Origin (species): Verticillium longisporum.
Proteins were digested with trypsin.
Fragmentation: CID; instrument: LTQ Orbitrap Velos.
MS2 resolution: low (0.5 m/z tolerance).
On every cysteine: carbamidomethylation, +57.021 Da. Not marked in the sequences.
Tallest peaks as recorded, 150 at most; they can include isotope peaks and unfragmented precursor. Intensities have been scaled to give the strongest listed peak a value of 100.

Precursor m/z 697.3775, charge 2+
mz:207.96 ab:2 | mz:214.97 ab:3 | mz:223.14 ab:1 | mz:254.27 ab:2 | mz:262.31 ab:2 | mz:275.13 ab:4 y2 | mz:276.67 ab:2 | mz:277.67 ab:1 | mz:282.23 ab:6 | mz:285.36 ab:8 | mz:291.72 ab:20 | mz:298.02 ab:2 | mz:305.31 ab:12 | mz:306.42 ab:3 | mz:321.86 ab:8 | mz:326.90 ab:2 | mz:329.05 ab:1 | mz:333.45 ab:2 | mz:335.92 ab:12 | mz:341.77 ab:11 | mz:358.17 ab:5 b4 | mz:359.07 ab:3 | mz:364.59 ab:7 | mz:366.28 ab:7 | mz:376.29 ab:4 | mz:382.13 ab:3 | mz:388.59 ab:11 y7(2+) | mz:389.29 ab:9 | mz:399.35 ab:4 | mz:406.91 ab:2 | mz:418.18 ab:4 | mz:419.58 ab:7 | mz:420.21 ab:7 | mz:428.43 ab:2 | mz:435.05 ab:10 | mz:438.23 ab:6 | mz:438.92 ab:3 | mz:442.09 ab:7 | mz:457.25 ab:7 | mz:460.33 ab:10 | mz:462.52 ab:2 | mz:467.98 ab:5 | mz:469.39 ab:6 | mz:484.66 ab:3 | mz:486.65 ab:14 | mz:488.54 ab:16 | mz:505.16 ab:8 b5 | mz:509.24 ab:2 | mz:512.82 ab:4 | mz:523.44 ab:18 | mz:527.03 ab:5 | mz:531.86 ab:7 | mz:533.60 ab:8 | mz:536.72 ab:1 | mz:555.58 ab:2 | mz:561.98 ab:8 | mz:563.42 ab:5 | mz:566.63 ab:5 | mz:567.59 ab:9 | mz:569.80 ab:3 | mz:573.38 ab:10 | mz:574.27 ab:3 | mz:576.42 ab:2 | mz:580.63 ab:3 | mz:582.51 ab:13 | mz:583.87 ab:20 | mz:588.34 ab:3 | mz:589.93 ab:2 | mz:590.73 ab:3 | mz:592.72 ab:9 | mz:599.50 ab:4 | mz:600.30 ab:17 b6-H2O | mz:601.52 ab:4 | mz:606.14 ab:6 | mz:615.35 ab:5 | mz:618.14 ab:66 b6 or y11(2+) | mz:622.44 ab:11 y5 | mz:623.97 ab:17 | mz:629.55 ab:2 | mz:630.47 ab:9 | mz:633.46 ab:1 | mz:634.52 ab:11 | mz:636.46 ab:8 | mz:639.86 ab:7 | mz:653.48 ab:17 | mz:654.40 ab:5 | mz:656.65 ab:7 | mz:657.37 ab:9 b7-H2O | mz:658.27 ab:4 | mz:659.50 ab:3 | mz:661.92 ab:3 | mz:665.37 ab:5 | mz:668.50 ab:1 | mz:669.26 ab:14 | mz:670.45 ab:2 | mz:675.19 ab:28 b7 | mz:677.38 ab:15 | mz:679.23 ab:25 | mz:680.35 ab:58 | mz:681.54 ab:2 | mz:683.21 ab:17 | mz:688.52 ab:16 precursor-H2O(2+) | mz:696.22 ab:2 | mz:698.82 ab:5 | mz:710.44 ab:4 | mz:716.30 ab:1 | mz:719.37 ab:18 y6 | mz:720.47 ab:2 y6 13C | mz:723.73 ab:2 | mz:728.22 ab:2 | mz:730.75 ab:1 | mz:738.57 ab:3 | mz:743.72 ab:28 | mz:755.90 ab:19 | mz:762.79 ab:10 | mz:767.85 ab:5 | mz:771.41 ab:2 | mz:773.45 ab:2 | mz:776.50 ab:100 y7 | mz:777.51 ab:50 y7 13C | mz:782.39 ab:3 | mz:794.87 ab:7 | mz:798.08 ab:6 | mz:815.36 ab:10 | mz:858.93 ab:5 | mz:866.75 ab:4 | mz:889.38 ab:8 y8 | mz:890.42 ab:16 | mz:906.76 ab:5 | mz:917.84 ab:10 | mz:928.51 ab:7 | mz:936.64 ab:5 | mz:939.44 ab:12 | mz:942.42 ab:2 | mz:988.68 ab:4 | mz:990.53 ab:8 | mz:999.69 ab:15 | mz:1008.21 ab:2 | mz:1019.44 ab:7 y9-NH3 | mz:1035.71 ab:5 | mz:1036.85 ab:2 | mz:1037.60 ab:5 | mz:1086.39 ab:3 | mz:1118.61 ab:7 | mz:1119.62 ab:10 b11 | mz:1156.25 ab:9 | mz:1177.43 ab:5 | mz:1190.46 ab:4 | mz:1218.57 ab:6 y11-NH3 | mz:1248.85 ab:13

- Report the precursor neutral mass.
  Subtract 1.00728 from the m/z and multiply the result by 2: 1392.740 Da.

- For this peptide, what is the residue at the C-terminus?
  K, lysine.

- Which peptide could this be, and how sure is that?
  TGAQFLGPYALQK (confidence 0.99)

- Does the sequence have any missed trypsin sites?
  No missed cleavages.

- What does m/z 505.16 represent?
  m/z 505.16 is assigned as b5, that is, the first 5 residues (TGAQF), charge 1+.

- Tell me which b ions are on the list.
  b4, b5, b7 and b11.

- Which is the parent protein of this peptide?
  Patulin synthase like protein (HYQ45_008904, A0A8I2ZLD1), residues 387 to 399; number of other genes with the same peptide: 1.